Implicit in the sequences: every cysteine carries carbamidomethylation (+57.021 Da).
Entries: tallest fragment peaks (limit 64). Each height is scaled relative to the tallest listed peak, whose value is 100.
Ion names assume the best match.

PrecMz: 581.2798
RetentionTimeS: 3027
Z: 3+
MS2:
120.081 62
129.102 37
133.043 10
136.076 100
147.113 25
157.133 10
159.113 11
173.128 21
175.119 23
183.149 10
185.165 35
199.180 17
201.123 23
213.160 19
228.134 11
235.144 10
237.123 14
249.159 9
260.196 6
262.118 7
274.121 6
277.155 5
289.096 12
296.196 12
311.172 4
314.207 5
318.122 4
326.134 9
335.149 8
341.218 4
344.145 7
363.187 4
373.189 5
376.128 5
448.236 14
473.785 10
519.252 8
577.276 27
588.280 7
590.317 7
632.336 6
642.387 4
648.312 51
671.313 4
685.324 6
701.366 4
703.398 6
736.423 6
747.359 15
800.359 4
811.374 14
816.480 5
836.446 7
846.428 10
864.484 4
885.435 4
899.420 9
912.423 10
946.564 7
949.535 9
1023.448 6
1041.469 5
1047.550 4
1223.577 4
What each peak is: 175.119 [y1+ +R]; 335.149 [y2+ +C]; 448.236 [y3+ +L]; 577.276 [y4+ +E]; 648.312 [y5+ +A]; 811.374 [y6+ +Y]; 912.423 [y7+ +T]; 1041.469 [y8+ +E]; 685.324 [y11++ +QSL]; 213.160 [b2+ +VL]; 373.189 [b3+ +C]; 588.280 [b5+ +QS]; 701.366 [b6+ +L]; 318.122 [y2-NH3+]; 1023.448 [y8-H2O+]; 1223.577 [y10-H2O+]; 185.165 [a2+]; 173.128 [int. SL-CO]; 201.123 [int. SL]; 274.121 [int. LC]; 289.096 [int. CQ]; 376.128 [int. CQS]; 133.043 [imm C(cam)]; 136.076 [imm Y]
Matches: {"VLCQSLETYAELCR": "99%"}
Modifications: only the fixed ones; Chemical formula: C73H120N20O25S2; Theoretical neutral mass: 1740.8175 Da; Precursor error: +0.0 ppm; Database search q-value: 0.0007

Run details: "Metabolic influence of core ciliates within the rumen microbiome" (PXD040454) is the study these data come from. Organism of origin: Capra hircus. Rumen fluid bead-beaten in SDS/DTT lysis buffer, short SDS-PAGE clean-up, in-gel trypsin digestion, C18 ZipTip; nano-LC-MS/MS on Q Exactive HF, label-free quantification (FragPipe/MSFragger, IonQuant). Sample details: material: rumen fluid. Proteolytic enzyme: trypsin. Measured on Q Exactive HF.